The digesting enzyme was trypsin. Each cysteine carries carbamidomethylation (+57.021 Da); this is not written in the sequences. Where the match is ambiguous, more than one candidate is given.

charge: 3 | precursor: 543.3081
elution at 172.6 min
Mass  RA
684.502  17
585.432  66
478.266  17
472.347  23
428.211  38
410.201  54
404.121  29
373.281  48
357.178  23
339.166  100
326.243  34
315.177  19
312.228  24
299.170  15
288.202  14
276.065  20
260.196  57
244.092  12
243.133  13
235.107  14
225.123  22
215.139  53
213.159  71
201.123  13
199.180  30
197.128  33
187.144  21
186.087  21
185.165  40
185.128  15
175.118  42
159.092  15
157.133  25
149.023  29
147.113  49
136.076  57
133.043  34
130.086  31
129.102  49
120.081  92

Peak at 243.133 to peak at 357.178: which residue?
Gap of 114.045 observed, consistent with residue mass 114.043 for asparagine (N).

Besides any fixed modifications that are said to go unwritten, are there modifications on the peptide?
No, there is none to report.

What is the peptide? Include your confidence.
ELNAICDQVLVLLK
Probability: 99%

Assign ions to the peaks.
* 147.113 = y1 +K
* 260.196 = y2 +L
* 373.281 = y3 +L
* 187.144 = y3^2
* 472.347 = y4 +V
* 585.432 = y5 +L
* 684.502 = y6 +V
* 243.133 = b2 +EL
* 357.178 = b3 +N
* 428.211 = b4 +A
* 129.102 = y1-18
* 130.086 = y1-17
* 225.123 = b2-18
* 339.166 = b3-18
* 410.201 = b4-18
* 215.139 = a2
* 157.133 = int(AI-28)
* 185.128 = int(AI)
* 185.165 = int(VL-28)
* 186.087 = int(NA)
* 213.159 = int(VL)
* 244.092 = int(DQ)
* 276.065 = int(CD)
* 299.170 = int(LNA)
* 312.228 = int(VLV)
* 326.243 = int(LVL)
* 404.121 = int(CDQ)
* 133.043 = immonium C(cam)

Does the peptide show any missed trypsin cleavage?
Missed sites: 0.

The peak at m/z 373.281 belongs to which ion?
The ion at m/z 373.281 is y3, corresponding to the last 3 residues (LLK), charge 1+.